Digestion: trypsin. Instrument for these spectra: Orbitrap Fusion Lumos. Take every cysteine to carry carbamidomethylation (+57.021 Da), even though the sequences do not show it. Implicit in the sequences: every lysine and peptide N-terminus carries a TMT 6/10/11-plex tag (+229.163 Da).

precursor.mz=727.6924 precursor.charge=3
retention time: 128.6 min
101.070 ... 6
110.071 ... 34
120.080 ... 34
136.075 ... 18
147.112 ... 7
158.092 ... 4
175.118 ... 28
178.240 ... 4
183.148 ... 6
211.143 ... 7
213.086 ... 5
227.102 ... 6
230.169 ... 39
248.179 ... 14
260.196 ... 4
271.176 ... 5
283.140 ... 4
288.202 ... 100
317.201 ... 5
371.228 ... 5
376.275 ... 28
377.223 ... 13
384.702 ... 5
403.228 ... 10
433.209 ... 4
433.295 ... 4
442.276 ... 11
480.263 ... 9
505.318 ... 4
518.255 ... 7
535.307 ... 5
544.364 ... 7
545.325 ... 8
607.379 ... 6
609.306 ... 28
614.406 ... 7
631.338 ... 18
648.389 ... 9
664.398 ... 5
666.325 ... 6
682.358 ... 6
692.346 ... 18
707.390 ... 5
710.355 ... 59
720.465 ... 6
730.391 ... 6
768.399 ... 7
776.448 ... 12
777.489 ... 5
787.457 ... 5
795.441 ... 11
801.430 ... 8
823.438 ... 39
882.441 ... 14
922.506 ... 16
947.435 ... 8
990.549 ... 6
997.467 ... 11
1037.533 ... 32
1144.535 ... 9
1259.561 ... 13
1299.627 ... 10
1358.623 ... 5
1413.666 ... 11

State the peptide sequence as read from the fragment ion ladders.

The precursor ion at m/z 727.6924 carries charge 3+, so its neutral mass is 2180.055 Da.

y ladder (C-terminus first), start = water + proton (19.018):
y1 175.118: +156.100 = R
y2 288.202: +113.084 = L/I
y3 403.228: +115.026 = D
y4 518.255: +115.027 = D
y5 631.338: +113.083 = L/I
y6 768.399: +137.061 = H
y7 882.441: +114.042 = N
y8 997.467: +115.026 = D
y9 1144.535: +147.068 = F
y10 1259.561: +115.026 = D
y11 1358.623: +99.062 = V
Taking the last y ion from MH+ leaves 822.44 = a stretch that the mass alone does not identify

b ladder (N-terminus first), start = proton (1.007):
b1 317.201: +316.194 = S with the terminal +229.16
b2 480.263: +163.062 = Y
b3 609.306: +129.043 = E
b4 710.355: +101.049 = T
b5 823.438: +113.083 = L/I
b6 922.506: +99.068 = V
b7 1037.533: +115.027 = D
b9 1299.627: +262.094 = a gap consistent with D + F, or M + M
b10 1413.666: +114.039 = N

We match the spectrum to SYETLVDFDNHLDDIR, calculated mass 2180.059 Da. These steps cannot tell L from I.

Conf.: 0.99
Fragment annotation:
110.07: imm. H
120.08: imm. F
136.08: imm. Y
158.09: y1-NH3
175.12: y1
230.17: whole tag
271.18: y2-NH3
288.20: y2
317.20: b1
384.70: y6²⁺
403.23: y3
433.21: y7-NH3²⁺
480.26: b2
518.26: y4
609.31: b3
631.34: y5
682.36: a4
692.35: b4-H2O
710.36: b4
768.40: y6
795.44: a5
823.44: b5
882.44: y7
922.51: b6
947.44: b14²⁺
997.47: y8
1037.53: b7
1144.54: y9
1259.56: y10
1299.63: b9
1358.62: y11
1413.67: b10